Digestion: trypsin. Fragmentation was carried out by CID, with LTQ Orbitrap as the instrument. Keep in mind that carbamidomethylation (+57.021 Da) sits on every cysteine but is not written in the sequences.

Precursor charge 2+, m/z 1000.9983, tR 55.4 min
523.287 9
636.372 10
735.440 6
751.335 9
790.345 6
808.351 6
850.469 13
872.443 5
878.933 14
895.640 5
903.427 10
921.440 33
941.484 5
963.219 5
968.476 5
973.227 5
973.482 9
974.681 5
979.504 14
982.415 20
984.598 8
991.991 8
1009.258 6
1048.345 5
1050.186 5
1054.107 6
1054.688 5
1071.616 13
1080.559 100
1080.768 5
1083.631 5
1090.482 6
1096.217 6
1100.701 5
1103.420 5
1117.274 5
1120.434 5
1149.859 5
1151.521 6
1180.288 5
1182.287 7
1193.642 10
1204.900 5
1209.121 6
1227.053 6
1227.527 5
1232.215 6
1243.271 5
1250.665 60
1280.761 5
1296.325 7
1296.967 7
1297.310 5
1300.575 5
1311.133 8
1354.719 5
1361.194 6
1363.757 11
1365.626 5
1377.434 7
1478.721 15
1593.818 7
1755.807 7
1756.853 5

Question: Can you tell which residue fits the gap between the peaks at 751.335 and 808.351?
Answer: Subtraction gives 57.016, which matches the residue mass of glycine (G) (57.021).

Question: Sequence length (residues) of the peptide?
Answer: 17 residues in total.

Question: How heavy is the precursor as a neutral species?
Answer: In daltons, 1999.982, from (m/z − 1.00728) × 2.

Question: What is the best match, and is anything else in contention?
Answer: MLYDDLGITEDVLNYVK (near certain, 99%)

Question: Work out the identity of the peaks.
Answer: y4 523.287, y5 636.372, y6 735.440, b6 751.335, b7-H2O 790.345, b7 808.351, y7 850.469, y15++ 878.933, b8-H2O 903.427, b8 921.440, y8 979.504, prec-H2O++ 991.991, y9 1080.559, b10 1151.521, y10 1193.642, y11 1250.665, y12 1363.757, b12 1365.626, b13 1478.721, y14 1593.818, b15 1755.807, y15 1756.853

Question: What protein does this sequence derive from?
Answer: ribonucleoside-diphosphate reductase (nrdF, A0A6J9VCD0), residues 242 to 258 (shared; other genes: 4).

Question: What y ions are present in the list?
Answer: y4, y5, y6, y7, y8, y9, y10, y11, y12, y14 and y15.

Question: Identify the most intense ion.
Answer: That peak, m/z 1080.559, is y9: the last 9 residues (TEDVLNYVK), charge 1+.

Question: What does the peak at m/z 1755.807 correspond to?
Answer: The ion b15 accounts for m/z 1755.807: the first 15 residues (MLYDDLGITEDVLNY), charge 1+.